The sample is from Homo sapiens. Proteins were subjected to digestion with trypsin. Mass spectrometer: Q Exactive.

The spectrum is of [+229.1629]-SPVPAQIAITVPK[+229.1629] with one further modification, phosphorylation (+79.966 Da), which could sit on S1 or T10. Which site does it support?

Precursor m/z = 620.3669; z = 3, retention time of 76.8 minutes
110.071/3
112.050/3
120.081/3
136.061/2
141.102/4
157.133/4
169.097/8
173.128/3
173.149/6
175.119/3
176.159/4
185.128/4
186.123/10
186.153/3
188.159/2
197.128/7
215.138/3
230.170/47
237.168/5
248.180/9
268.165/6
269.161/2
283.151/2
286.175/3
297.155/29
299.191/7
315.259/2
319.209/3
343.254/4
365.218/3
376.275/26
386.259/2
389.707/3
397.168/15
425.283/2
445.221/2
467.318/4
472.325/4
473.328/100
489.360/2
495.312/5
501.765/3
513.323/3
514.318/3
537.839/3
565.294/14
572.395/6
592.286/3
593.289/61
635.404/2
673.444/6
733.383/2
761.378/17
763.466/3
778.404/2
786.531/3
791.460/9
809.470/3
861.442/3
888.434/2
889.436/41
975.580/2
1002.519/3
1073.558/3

Assigned site S1: [+229.1629]-S[+79.9663]PVPAQIAITVPK[+229.1629]. What is seen for b3 at 593.289, b5 at 761.378 and b6 at 889.436 fits S1 and does not fit T10.

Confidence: 0.99
Peak assignments:
* 473.328 = y2
* 593.289 = b3
* 230.170 = tag ion
* 889.436 = b6
* 297.155 = int. PAQ
* 376.275 = y1
* 761.378 = b5
* 397.168 = b1
* 565.294 = a3
* 791.460 = b6-H3PO4
* 169.097 = int. PA
* 197.128 = int. PV
* 268.165 = int. VPA
* 673.444 = y4
* 572.395 = y3
* 237.168 = y2^2
* 495.312 = b3-H3PO4
* 157.133 = int. IA-CO
* 141.102 = int. PA-CO
* 185.128 = int. IA
* 365.218 = int. PVPA
* 861.442 = a6
* 1002.519 = b7
* 786.531 = y5
* 286.175 = int. AIT
* 215.138 = int. IT
* 1073.558 = b8
* 733.383 = a5
* 975.580 = b8-H3PO4